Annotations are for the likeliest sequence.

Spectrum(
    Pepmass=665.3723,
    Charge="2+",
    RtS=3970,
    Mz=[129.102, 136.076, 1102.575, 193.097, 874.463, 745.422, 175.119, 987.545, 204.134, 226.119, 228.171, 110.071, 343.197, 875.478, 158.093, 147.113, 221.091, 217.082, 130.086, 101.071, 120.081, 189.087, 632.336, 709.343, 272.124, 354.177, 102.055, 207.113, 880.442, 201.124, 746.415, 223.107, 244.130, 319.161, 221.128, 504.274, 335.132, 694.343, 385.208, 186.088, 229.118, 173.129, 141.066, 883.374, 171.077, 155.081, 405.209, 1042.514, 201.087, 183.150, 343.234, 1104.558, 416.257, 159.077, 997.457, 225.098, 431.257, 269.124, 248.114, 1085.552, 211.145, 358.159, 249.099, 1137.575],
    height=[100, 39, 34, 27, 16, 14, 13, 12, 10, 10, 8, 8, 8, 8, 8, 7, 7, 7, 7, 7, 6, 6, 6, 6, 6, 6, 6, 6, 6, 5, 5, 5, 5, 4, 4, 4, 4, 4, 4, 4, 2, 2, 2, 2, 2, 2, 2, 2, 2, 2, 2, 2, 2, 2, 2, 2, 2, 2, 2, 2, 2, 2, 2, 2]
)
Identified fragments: 175.119 -> y1 +R, 405.209 -> y3 +TE, 504.274 -> y4 +V, 632.336 -> y5 +Q, 745.422 -> y6 +L, 874.463 -> y7 +E, 987.545 -> y8 +I, 1102.575 -> y9 +D, 228.171 -> b2 +VK, 343.197 -> b3 +D, 158.093 -> y1-17, 1085.552 -> y9-17, 211.145 -> b2-17, 358.159 -> int(DIE), 101.071 -> imm Q, 102.055 -> imm E
Candidate peptides:
1. VKDIELQVTER (confidence 99%)
Chemical formula: C57H100N16O20
Share of listed intensity explained: 29%
Precursor neutral mass: 1328.730 Da

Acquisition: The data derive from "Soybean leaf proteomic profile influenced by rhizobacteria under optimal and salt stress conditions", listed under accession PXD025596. Material from Glycine max was analysed. Recorded for this sample: material: leaf; setting: growth chamber, vermiculite; time: 28 days after planting. The peptides result from digestion with trypsin. The instrument used was Q Exactive HF.